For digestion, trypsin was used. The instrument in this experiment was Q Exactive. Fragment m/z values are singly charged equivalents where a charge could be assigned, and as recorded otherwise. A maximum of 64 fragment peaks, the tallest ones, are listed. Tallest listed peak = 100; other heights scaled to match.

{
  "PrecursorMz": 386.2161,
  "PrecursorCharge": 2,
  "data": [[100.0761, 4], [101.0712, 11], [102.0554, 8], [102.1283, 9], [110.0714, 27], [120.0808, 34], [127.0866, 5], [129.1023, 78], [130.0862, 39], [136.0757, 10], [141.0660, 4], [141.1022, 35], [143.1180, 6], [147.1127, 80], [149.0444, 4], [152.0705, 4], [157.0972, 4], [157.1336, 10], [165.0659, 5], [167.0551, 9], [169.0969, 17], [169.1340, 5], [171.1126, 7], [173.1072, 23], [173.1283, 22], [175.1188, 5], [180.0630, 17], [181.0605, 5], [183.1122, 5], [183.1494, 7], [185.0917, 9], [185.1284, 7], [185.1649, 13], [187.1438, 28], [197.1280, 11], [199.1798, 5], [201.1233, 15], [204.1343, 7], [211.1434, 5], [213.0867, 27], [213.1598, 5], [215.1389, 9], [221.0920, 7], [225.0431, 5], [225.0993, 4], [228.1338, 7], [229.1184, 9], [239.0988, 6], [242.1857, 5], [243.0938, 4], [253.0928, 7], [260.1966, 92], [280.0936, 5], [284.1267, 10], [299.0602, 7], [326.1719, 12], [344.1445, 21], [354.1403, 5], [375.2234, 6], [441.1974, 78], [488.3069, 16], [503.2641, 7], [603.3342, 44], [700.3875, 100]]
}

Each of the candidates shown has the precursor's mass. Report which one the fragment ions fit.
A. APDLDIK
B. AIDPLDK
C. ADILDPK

APDLDIK, labeled A.

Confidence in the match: 0.99
Peak labels: y(1)+ at 147.1127, y(2)+ at 260.1966, y(3)+ at 375.2234, y(4)+ at 488.3069, y(5)+ at 603.3342, y(6)+ at 700.3875, b(2)+ at 169.0969, b(3)+ at 284.1267, y(1)-H2O+ at 129.1023, y(1)-NH3+ at 130.0862, y(2)-H2O+ at 242.1857, a(2)+ at 141.1022, int(PDL) at 326.1719, int(DLD) at 344.1445, int(PDLD) at 441.1974